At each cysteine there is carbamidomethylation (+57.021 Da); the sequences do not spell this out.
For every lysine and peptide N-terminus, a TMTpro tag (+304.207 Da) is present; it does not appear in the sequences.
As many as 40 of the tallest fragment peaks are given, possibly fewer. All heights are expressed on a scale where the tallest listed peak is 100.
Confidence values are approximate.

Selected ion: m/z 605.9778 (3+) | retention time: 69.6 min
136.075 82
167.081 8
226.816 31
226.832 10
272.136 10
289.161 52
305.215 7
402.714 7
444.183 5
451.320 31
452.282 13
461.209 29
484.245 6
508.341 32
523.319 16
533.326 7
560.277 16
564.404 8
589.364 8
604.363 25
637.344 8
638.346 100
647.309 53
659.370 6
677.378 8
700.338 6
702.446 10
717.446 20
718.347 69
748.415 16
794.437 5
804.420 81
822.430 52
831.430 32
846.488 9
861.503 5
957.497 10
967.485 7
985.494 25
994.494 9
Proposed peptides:
1. FADPSYLASVGDNR | high
Mods: only the fixed ones; Elemental formula: C74[13C]7H123N19[15N]2O26; Precursor mass error: -0.4 ppm; Matched intensity: 73%; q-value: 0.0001; Protein: PtrB protein (ptrB, Q6MII2); Residues: 372-385; Taxon: Bdellovibrio bacteriovorus; Order not fixed by the main ion series: P4-S5, G11-D12, N13-R14
What each peak is:
136.075 82 imm Y
167.081 8 ?
226.816 31 ?
226.832 10 ?
272.136 10 y2-NH3
289.161 52 y2
305.215 7 cleaved tag
402.714 7 ?
444.183 5 y4-NH3
451.320 31 ?
452.282 13 b1
461.209 29 y4
484.245 6 ?
508.341 32 ?
523.319 16 b2
533.326 7 ?
560.277 16 y5
564.404 8 ?
589.364 8 ?
604.363 25 ?
637.344 8 ?
638.346 100 b3
647.309 53 y6
659.370 6 ?
677.378 8 ?
700.338 6 y7-H2O
702.446 10 ?
717.446 20 ?
718.347 69 y7
748.415 16 ?
794.437 5 a5
804.420 81 b5-H2O
822.430 52 b5
831.430 32 y8
846.488 9 ?
861.503 5 ?
957.497 10 a6
967.485 7 b6-H2O
985.494 25 b6
994.494 9 y9

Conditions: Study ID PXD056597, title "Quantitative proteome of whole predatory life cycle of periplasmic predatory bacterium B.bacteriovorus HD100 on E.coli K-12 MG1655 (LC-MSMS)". Sampled organism(s): Bdellovibrio bacteriovorus HD100. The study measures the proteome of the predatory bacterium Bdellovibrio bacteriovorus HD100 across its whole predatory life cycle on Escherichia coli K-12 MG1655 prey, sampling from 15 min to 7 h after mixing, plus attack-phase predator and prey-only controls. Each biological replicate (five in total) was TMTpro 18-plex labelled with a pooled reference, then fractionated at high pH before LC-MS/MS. Sample details: strain: HD100 and K-12 MG1655; material: cell pellet; genotype: wild type; medium: Ca/HEPES buffer. The peptides come from proteins digested with trypsin. Spectra from Orbitrap Fusion Lumos.